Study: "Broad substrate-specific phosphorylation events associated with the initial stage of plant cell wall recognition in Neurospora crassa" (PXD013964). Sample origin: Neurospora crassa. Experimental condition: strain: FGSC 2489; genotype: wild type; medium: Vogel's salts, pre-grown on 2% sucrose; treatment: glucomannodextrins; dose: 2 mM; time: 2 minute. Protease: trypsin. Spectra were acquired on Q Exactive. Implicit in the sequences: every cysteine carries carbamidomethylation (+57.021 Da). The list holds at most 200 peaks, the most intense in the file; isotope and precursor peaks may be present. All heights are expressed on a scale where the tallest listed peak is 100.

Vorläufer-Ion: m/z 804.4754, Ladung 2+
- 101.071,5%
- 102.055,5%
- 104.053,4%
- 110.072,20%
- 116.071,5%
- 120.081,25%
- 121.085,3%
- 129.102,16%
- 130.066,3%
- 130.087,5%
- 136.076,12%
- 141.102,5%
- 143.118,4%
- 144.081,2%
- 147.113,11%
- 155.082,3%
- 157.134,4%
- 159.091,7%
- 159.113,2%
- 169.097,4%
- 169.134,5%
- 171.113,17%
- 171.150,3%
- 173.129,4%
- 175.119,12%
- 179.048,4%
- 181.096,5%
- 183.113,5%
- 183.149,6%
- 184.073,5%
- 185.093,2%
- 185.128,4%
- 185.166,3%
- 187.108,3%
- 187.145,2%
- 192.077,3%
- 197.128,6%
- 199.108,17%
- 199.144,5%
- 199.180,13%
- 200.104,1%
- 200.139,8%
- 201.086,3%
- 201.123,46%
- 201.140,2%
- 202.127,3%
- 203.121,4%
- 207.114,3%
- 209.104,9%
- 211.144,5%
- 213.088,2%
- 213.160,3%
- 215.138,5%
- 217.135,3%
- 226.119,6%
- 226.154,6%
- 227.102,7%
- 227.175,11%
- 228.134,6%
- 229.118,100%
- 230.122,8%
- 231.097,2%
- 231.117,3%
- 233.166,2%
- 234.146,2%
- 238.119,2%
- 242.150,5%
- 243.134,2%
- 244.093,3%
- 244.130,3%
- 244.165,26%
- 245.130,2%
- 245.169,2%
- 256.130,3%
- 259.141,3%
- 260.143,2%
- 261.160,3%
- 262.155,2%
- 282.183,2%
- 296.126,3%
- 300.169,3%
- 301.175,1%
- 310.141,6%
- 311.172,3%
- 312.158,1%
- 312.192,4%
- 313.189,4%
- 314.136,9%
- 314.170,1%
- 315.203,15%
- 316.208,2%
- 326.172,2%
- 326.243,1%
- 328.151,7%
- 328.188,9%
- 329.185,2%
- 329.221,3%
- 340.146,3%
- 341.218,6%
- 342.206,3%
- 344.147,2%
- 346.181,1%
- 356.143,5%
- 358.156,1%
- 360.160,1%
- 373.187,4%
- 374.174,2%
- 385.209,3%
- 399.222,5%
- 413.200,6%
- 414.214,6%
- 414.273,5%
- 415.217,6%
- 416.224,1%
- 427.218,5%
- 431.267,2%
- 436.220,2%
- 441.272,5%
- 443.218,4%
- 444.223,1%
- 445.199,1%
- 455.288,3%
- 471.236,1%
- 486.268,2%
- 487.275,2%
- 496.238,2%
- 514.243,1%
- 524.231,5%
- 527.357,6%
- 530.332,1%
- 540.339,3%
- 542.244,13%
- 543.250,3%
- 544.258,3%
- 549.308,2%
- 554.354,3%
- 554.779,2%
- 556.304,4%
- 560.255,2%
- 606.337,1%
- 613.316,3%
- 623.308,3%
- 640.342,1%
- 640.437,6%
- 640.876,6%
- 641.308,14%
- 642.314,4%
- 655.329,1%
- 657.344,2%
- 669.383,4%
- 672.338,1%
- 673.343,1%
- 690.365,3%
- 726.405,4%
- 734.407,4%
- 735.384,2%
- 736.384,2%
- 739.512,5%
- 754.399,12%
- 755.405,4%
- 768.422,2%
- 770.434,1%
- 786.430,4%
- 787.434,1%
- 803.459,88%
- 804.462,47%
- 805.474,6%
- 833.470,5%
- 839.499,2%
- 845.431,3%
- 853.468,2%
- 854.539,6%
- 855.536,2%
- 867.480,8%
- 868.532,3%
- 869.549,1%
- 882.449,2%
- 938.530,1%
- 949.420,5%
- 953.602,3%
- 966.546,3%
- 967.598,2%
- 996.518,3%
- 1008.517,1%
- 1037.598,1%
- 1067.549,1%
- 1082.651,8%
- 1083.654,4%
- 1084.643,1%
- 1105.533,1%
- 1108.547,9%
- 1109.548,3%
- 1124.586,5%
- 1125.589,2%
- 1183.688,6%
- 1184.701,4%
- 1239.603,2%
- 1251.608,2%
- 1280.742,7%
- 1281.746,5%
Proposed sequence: not identified
Neutral mass: 1606.936 Da